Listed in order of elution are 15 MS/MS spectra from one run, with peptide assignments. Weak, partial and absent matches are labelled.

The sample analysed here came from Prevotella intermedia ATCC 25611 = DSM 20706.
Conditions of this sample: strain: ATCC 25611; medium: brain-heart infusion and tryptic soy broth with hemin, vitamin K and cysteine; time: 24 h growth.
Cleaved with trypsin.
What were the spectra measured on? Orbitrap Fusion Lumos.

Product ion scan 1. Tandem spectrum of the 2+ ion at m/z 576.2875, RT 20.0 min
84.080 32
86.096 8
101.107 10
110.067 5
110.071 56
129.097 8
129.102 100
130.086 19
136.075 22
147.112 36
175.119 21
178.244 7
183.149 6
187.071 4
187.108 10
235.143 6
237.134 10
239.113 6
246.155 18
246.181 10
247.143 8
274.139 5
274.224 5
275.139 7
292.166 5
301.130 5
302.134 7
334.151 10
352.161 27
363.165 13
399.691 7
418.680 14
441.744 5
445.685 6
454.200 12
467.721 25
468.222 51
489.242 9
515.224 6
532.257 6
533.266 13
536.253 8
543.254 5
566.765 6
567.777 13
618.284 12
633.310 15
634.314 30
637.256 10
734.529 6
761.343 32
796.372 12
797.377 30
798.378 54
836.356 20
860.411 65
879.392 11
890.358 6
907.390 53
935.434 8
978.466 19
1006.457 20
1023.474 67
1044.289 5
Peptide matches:
1. KYVE(+14.02)ENEAR (confidence 90%)
Share of listed intensity explained: 30%
Assigned peaks:
175.119: y1
246.155: y2
489.242: y4
618.284: y5
761.343: y6
860.411: y7
1023.474: y8
292.166: b2
301.130: y5-NH3²⁺
1006.457: y8-NH3
275.139: b2-NH3
101.107: a1
567.777: parent-NH3²⁺
84.080: imm(K-NH3)
136.075: imm(Y)

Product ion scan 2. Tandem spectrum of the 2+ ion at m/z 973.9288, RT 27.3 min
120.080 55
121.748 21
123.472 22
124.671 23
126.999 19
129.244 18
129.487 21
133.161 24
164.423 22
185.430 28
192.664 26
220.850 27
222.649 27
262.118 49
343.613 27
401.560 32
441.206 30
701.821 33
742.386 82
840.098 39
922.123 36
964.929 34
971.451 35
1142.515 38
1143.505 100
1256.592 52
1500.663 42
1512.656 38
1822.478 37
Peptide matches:
1. FNNADELGN(+0.98)DNHSTEIR (confidence 70%)
2. FNNADELGNDN(+0.98)HSTEIR (confidence 15%)
Assigned peaks for the first candidate:
742.386: y6
971.451: y8
1143.505: y10
1256.592: y11
1500.663: y13
262.118: b2
964.929: parent-H2O²⁺
120.080: imm(F)

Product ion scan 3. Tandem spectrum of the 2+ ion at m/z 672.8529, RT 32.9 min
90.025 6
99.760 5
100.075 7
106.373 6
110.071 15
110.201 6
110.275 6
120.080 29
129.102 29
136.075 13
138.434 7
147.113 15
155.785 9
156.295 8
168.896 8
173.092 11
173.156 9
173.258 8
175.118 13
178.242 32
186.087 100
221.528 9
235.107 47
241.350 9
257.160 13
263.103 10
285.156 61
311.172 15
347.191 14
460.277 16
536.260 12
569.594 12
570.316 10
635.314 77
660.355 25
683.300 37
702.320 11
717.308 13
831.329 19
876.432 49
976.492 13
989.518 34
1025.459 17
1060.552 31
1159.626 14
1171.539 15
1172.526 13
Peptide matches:
1. ANVALTDGE(+14.02)IAEK (confidence 85%)
Share of listed intensity explained: 43%
Assigned peaks:
147.113: y1
347.191: y3
460.277: y4
660.355: y6
876.432: y8
989.518: y9
1060.552: y10
1159.626: y11
186.087: b2
285.156: b3
129.102: y1-H2O
257.160: a3

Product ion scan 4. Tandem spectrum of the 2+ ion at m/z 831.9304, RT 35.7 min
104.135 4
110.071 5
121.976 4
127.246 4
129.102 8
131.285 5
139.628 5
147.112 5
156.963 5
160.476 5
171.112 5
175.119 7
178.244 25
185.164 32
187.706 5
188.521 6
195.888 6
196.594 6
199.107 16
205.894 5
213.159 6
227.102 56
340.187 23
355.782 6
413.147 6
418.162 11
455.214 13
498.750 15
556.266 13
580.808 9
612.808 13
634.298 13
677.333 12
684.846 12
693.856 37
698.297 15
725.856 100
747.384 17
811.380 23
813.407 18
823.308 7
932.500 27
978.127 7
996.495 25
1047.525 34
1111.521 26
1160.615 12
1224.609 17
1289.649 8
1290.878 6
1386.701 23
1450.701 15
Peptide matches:
1. VIPELN(+0.98)GKLTGMSM(+15.99)R (confidence 50%)
2. VIPELN(+0.98)GKLTGM(+15.99)SMR (confidence 50%)
Assigned peaks for the first candidate:
175.119: y1
698.297: y6
811.380: y7
996.495: y9
498.750: y9²⁺
1111.521: y10
556.266: y10²⁺
1224.609: y11
612.808: y11²⁺
677.333: y12²⁺
1450.701: y13
725.856: y13²⁺
213.159: b2
634.298: y6-CH4SO
747.384: y7-CH4SO
932.500: y9-CH4SO
1047.525: y10-CH4SO
1160.615: y11-CH4SO
580.808: y11-CH4SO²⁺
1289.649: y12-CH4SO
1386.701: y13-CH4SO
693.856: y13-CH4SO²⁺
185.164: a2
199.107: int. PE-CO
227.102: int. PE
340.187: int. IPE
455.214: int. PELN(+0.98)

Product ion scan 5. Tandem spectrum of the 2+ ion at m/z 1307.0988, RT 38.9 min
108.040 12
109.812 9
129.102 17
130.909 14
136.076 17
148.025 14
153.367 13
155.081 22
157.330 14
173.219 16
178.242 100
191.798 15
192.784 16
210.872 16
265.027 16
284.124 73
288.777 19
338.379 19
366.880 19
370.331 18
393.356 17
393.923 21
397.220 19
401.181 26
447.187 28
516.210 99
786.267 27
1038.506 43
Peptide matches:
1. (+26.02)-AGEYSVPNNVEEIM(+15.99)PSAFSNC(+57.02)KK (confidence 35%)
Assigned peaks:
1038.506: y9
155.081: b2
284.124: b3
447.187: b4
129.102: y1-H2O
516.210: b5-H2O
136.076: imm(Y)

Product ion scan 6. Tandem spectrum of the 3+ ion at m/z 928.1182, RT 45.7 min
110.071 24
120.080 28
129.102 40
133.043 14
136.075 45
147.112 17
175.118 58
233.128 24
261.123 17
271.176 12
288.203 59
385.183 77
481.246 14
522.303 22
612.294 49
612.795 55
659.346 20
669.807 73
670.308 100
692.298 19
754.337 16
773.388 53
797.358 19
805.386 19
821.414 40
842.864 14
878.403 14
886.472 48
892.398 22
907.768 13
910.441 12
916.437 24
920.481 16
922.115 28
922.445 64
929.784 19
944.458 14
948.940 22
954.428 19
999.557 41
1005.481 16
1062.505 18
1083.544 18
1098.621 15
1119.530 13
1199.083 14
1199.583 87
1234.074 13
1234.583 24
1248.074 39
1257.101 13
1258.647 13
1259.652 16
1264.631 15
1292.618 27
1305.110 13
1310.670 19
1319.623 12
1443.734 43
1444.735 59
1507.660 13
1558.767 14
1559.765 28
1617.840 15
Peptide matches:
1. (+43.01)-RADGSYIRFDDNAC(+57.02)VLLNNAGELR (confidence 70%)
Assigned peaks:
175.118: y1
288.203: y2
659.346: y6
773.388: y7
886.472: y8
999.557: y9
1098.621: y10
1258.647: y11
1443.734: y13
1558.767: y14
1199.083: y21²⁺
612.795: b10²⁺
670.308: b11²⁺
842.864: b14²⁺
892.398: b15²⁺
948.940: b16²⁺
1005.481: b17²⁺
1062.505: b18²⁺
1119.530: b19²⁺
1248.074: b22²⁺
271.176: y2-NH3
944.458: b8-H2O
1507.660: b13-NH3
754.337: b13-NH3²⁺
922.115: parent-H2O³⁺
922.445: parent-NH3³⁺
120.080: imm(F)
133.043: imm(C(cam))
136.075: imm(Y)
1259.652: y11 M+1
1444.735: y13 M+1

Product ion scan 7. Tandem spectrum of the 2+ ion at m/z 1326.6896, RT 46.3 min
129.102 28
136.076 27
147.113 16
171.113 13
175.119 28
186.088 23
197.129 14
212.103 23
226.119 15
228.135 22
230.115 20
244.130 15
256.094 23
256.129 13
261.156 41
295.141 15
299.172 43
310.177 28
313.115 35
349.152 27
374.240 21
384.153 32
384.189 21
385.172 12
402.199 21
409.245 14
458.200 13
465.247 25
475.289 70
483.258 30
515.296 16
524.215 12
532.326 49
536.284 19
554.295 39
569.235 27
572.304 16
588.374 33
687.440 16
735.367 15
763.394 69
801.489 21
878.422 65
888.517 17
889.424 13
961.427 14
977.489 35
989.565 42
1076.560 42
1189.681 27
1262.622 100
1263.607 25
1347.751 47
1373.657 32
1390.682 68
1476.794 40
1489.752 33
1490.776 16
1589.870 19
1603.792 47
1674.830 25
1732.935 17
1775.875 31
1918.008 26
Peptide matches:
1. AVQTTAYGQE(+14.02)IEGTSITSNVITLNK (confidence 90%)
Share of listed intensity explained: 42%
Assigned peaks:
147.113: y1
261.156: y2
374.240: y3
475.289: y4
588.374: y5
687.440: y6
801.489: y7
888.517: y8
989.565: y9
1189.681: y11
1347.751: y13
1476.794: y14
1589.870: y15
1732.935: y16
1918.008: y18
1076.560: y20²⁺
171.113: b2
299.172: b3
572.304: b6
735.367: b7
129.102: y1-H2O
244.130: y2-NH3
483.258: b5-H2O
554.295: b6-H2O
349.152: int. YGQ
402.199: int. QTTA
136.076: imm(Y)

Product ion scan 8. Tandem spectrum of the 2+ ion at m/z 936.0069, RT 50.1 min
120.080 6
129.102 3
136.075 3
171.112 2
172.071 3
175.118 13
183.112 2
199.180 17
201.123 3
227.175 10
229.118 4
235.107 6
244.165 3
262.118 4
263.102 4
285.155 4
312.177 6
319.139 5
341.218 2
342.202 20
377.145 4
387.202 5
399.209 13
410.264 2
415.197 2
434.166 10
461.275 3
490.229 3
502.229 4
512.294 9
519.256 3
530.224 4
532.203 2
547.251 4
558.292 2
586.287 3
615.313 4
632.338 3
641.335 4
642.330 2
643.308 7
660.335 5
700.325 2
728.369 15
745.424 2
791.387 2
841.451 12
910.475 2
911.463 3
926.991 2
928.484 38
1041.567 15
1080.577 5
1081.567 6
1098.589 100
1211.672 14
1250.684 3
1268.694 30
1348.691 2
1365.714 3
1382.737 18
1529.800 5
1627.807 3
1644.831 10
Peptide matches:
1. ILDFNGIGLSLSEISHR (confidence 99%)
Share of listed intensity explained: 90%
Assigned peaks:
175.118: y1
312.177: y2
399.209: y3
512.294: y4
641.335: y5
728.369: y6
841.451: y7
928.484: y8
1041.567: y9
1098.589: y10
1211.672: y11
1268.694: y12
1382.737: y13
1529.800: y14
1644.831: y15
227.175: b2
342.202: b3
660.335: b6
910.475: y8-H2O
911.463: y8-NH3
1080.577: y10-H2O
1081.567: y10-NH3
1250.684: y12-H2O
1365.714: y13-NH3
1627.807: y15-NH3
586.287: b5-NH3
642.330: b6-H2O
643.308: b6-NH3
199.180: a2
632.338: a6
926.991: parent-H2O²⁺
171.112: int. GI
172.071: int. NG
183.112: int. LS-H2O
201.123: int. LS
229.118: int. LD
235.107: int. DF-CO
262.118: int. FN
263.102: int. DF
285.155: int. NGI
319.139: int. FNG
341.218: int. GIGL
377.145: int. DFN
434.166: int. DFNG
490.229: int. LDFN
120.080: imm(F)

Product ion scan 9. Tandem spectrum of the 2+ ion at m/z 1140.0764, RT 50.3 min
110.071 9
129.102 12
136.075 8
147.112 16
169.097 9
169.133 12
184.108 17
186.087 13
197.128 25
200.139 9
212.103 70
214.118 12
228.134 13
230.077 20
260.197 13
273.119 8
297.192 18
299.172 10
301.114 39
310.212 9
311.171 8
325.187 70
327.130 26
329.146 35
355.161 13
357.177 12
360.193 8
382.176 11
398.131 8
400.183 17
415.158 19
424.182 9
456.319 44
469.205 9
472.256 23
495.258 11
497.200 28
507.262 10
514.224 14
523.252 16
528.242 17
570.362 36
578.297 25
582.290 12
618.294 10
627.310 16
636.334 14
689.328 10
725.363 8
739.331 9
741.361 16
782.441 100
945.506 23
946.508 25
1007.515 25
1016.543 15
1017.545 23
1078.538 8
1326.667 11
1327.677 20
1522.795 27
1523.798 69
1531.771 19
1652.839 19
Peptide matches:
1. NK(+27.99)ENLEAAGIVM(+15.99)LAPGTGQGHK (confidence 35%)
Assigned peaks:
147.112: y1
1523.798: y16
400.183: b3
514.224: b4
627.310: b5
1652.839: b16
129.102: y1-H2O
382.176: b3-H2O
497.200: b4-NH3
739.331: b6-NH3
741.361: b14-NH3²⁺
110.071: imm(H)

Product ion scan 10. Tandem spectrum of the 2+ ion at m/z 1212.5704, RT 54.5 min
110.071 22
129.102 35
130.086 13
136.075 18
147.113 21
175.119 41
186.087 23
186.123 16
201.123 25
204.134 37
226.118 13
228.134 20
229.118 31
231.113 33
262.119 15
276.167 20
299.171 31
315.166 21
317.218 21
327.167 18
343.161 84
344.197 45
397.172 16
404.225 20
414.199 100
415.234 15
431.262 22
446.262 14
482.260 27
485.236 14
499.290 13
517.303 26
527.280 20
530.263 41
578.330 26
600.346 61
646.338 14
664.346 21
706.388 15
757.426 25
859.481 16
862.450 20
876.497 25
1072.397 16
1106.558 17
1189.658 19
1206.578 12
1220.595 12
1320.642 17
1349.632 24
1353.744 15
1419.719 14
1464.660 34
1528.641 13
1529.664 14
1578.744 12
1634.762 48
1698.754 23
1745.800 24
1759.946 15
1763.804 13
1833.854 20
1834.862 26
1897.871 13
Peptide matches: unassigned

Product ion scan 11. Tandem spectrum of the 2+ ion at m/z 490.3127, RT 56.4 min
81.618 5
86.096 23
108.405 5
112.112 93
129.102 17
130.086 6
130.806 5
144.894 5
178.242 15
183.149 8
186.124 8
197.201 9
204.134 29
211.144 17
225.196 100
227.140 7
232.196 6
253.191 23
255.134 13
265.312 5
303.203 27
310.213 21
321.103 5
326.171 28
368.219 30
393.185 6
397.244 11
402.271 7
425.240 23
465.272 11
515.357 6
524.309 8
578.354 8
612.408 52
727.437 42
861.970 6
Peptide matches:
1. (+26.02)-ILDPLVVGK (confidence 85%)
Share of listed intensity explained: 84%
Assigned peaks:
204.134: y2
303.203: y3
402.271: y4
515.357: y5
612.408: y6
727.437: y7
253.191: b2
368.219: b3
465.272: b4
578.354: b5
129.102: y1-H2O
130.086: y1-NH3
186.124: y2-H2O
112.112: a1
225.196: a2
183.149: int. PL-CO
211.144: int. PL
310.213: int. PLV
326.171: int. LDP
425.240: int. DPLV
86.096: imm(L/I)

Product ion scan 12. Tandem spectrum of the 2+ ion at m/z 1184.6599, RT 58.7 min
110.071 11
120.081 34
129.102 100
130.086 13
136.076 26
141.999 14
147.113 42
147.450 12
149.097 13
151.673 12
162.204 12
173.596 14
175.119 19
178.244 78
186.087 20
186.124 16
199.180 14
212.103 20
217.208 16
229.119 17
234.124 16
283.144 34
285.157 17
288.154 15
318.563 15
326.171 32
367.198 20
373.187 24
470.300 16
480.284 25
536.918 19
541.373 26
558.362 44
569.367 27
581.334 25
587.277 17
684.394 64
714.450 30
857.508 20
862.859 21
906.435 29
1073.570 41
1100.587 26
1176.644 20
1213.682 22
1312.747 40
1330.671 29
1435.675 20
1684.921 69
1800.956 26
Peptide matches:
1. KILDVDPFQVLDQE(+14.02)GVGQLIK (confidence 90%)
Share of listed intensity explained: 46%
Assigned peaks:
147.113: y1
558.362: y5
714.450: y7
857.508: y8
1100.587: y10
1213.682: y11
1312.747: y12
1684.921: y15
470.300: b4
569.367: b5
684.394: b6
129.102: y1-H2O
130.086: y1-NH3
541.373: a5
285.157: int. VGQ
373.187: int. PFQ
120.081: imm(F)

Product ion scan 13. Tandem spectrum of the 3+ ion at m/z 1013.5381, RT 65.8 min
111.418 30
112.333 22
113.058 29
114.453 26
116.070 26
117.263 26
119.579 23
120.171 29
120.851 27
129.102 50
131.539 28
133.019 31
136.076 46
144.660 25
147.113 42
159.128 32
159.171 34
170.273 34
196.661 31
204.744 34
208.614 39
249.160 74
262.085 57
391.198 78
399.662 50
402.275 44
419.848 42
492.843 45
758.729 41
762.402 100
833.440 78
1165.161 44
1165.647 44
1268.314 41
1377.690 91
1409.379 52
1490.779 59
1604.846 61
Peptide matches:
1. LYNM(+15.99)TAGIIESLLLIE(+14.02)DASKAPELFEK (confidence 15%)
2. LYNM(+15.99)TAGIIESLLLLE(+14.02)DASKAPELFEK (confidence 15%)
Assigned peaks for the first candidate:
147.113: y1
762.402: y6
833.440: y7
1377.690: y12
1490.779: y13
1165.161: y21²⁺
391.198: b3
129.102: y1-H2O
249.160: a2
136.076: imm(Y)

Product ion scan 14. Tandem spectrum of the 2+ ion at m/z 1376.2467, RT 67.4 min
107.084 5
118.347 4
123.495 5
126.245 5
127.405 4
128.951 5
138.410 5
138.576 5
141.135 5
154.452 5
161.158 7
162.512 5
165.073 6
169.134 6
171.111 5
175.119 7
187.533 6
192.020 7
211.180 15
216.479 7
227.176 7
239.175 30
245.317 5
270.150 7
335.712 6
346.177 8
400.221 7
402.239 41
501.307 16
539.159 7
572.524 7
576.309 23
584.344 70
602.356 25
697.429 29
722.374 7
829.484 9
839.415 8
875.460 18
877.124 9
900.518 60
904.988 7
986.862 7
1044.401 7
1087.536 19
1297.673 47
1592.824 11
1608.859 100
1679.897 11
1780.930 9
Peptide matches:
1. (+26.02)-VIYVTINAATAPTLPLPDLADNSSLR (confidence 90%)
Share of listed intensity explained: 73%
Assigned peaks:
175.119: y1
576.309: y5
875.460: y8
1087.536: y10
1297.673: y12
1608.859: y15
1679.897: y16
1780.930: y17
239.175: b2
402.239: b3
501.307: b4
602.356: b5
829.484: b7
900.518: b8
584.344: b5-H2O
697.429: b6-H2O
211.180: a2
400.221: int. TINA

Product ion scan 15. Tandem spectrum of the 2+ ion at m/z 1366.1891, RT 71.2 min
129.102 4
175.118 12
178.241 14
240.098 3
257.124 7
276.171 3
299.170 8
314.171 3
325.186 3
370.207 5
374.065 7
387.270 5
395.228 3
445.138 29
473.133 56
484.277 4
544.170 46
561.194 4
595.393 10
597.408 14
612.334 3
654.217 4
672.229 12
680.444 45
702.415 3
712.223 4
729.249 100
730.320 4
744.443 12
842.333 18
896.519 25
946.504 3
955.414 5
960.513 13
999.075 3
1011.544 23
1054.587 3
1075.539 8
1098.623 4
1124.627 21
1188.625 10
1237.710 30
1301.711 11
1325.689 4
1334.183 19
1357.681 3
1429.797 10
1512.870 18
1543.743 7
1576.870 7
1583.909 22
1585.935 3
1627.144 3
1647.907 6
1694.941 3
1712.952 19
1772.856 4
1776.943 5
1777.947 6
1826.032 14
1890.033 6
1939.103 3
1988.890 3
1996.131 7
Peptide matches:
1. C(+39.99)DDVAQGLIEAFKLIDTDM(+15.99)PIVIR (confidence 70%)
Assigned peaks:
175.118: y1
387.270: y3
597.408: y5
744.443: y6
960.513: y8
1075.539: y9
1188.625: y10
1301.711: y11
1429.797: y12
1576.870: y13
1647.907: y14
1776.943: y15
1890.033: y16
374.065: b3
473.133: b4
544.170: b5
672.229: b6
729.249: b7
842.333: b8
955.414: b9
1543.743: b14
680.444: y6-CH4SO
896.519: y8-CH4SO
1011.544: y9-CH4SO
1124.627: y10-CH4SO
1237.710: y11-CH4SO
1512.870: y13-CH4SO
1583.909: y14-CH4SO
1712.952: y15-CH4SO
1826.032: y16-CH4SO
1996.131: y18-CH4SO
654.217: b6-H2O
712.223: b7-NH3
445.138: a4
1334.183: parent-CH4SO²⁺
1357.681: parent-NH3²⁺
257.124: int. AQG
276.171: int. FK
299.170: int. VAQ
314.171: int. IEA
370.207: int. AQGL
1777.947: y15 M+1